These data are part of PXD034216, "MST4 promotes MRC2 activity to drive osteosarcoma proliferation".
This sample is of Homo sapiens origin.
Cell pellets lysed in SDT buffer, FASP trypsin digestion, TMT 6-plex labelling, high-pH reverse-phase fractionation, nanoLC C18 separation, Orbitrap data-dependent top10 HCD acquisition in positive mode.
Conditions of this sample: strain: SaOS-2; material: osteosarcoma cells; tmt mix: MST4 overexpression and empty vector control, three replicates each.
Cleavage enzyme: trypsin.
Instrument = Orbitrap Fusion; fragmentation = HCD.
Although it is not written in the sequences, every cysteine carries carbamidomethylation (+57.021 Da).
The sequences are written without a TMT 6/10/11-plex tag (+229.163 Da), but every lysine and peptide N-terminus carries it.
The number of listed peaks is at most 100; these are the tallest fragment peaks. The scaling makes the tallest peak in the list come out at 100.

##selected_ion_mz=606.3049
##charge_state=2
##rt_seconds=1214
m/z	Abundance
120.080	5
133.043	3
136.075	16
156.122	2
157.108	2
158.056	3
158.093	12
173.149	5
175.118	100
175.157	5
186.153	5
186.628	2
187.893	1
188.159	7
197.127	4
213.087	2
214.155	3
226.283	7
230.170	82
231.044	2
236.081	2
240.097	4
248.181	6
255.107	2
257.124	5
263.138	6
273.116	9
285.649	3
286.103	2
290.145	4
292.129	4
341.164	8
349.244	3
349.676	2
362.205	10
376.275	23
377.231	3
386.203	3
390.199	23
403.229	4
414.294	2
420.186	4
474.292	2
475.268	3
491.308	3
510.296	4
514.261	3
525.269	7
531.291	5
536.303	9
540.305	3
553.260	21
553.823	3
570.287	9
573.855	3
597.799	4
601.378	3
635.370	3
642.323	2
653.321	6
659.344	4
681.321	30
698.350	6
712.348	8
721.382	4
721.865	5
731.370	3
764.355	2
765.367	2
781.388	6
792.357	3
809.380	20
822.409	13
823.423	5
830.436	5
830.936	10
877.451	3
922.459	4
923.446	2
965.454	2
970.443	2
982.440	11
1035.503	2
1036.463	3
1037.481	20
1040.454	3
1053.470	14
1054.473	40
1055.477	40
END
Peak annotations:
| m/z | ion |
|---|---|
| 175.118 | y(1) |
| 290.145 | y(2) |
| 403.229 | y(3) |
| 531.291 | y(4) |
| 659.344 | y(5) |
| 822.409 | y(6) |
| 390.199 | b(1) |
| 553.260 | b(2) |
| 681.321 | b(3) |
| 809.380 | b(4) |
| 922.459 | b(5) |
| 1037.481 | b(6) |
| 157.108 | y(1)-H2O |
| 158.093 | y(1)-NH3 |
| 273.116 | y(2)-NH3 |
| 386.203 | y(3)-NH3 |
| 514.261 | y(4)-NH3 |
| 642.323 | y(5)-NH3 |
| 792.357 | b(4)-NH3 |
| 362.205 | a(1) |
| 525.269 | a(2) |
| 653.321 | a(3) |
| 781.388 | a(4) |
| 257.124 | internal QQ |
| 292.129 | internal YQ |
| 420.186 | internal YQQ |
| 133.043 | imm(C(cam)) |
| 136.075 | imm(Y) |
| 230.170 | tag ion |
Interpretation: CYQQIDR
Assignment confidence: 0.99
Precursor error: -1.2 ppm | Cleavages seen: 6 of 6 | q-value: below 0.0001 | Protein match: BCL2/adenovirus E1B 19 kDa protein-interacting protein 2 (BNIP2, Q12982) | Location: 229-235 | Observed mass: 1210.595 Da | Order not fixed by the main ion series: none